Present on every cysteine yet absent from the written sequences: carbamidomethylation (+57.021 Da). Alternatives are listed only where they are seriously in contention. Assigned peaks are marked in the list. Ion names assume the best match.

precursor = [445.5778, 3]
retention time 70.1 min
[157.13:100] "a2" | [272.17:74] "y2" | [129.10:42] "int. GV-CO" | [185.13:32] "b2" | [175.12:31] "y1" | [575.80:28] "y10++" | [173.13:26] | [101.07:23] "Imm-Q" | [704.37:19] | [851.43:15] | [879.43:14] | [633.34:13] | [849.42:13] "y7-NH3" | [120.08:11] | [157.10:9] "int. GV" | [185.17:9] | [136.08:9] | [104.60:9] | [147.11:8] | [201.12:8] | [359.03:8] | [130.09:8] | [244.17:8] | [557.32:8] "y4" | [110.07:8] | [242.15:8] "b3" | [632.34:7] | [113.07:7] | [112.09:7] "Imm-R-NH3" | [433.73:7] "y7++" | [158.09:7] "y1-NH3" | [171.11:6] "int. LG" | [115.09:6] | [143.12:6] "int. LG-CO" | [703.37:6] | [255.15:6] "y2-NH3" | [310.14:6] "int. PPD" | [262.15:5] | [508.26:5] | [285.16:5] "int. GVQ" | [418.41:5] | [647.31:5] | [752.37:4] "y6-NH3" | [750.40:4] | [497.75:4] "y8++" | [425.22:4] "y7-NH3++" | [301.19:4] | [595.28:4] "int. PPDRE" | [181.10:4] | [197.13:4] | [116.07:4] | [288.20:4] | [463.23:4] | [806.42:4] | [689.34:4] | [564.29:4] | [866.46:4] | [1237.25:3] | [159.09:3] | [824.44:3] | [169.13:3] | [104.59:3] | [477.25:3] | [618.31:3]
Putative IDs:
  ALGVQPPDREPR - 0.99
Elemental formula: C57H95N19O18 | Calculated monoisotopic mass: 1333.7102 Da | Matched intensity: 60% | Backbone bonds with an ion: 7 of 11 | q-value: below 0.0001 | Organism: Bordetella bronchiseptica | Neutral mass: 1333.712 Da | Stretches of unproven order: A1-L2, P6-D8, R9-E10

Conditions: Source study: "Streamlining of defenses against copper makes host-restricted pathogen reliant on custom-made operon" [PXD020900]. Organism: Bordetella bronchiseptica. Recorded for this sample: material: cells; medium: Stainer-Scholte medium. The enzyme used for digestion was trypsin. Data were collected on Q Exactive.